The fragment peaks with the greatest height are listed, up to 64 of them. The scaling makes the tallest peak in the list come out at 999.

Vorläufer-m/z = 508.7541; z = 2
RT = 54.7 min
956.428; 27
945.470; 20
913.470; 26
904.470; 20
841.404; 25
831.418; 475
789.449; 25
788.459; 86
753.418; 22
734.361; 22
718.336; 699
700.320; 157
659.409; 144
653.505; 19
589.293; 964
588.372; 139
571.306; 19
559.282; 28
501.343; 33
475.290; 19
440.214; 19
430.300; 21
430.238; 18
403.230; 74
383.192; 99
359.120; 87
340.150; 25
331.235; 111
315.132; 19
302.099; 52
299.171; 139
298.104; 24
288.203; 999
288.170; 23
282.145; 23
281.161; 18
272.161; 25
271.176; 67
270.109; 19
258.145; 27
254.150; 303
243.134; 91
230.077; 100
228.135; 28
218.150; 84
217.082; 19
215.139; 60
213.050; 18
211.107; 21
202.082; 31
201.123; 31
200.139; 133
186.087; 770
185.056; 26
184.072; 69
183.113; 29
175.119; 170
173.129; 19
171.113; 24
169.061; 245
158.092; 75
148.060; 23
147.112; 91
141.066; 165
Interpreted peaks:
175.119: y1
288.203: y2
403.230: y3
589.293: y5
718.336: y6
831.418: y7
945.470: y8
186.087: b2
299.171: b3
700.320: y6-H2O
169.061: b2-NH3
281.161: b3-H2O
282.145: b3-NH3
158.092: a2
271.176: a3
200.139: internal-NL-CO
215.139: internal-LE-CO
228.135: internal-NL
243.134: internal-LE
302.099: internal-GED
Proposed peptides: {"ANLEGEDIR": "99%"}
Mods: none; Explained intensity: 70%; Residues the ladder does not order: G5-E6

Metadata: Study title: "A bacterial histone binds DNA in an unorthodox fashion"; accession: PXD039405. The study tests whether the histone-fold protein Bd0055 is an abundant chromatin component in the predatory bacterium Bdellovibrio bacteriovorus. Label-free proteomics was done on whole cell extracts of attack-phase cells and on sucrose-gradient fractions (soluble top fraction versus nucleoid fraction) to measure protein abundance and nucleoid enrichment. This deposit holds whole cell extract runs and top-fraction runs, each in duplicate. The sample: organism: Bdellovibrio bacteriovorus; material: cells; extract: whole cell extract; method: Q Exactive, HCD, 120 min gradient. The proteins had been digested by trypsin. Fragmentation used: HCD.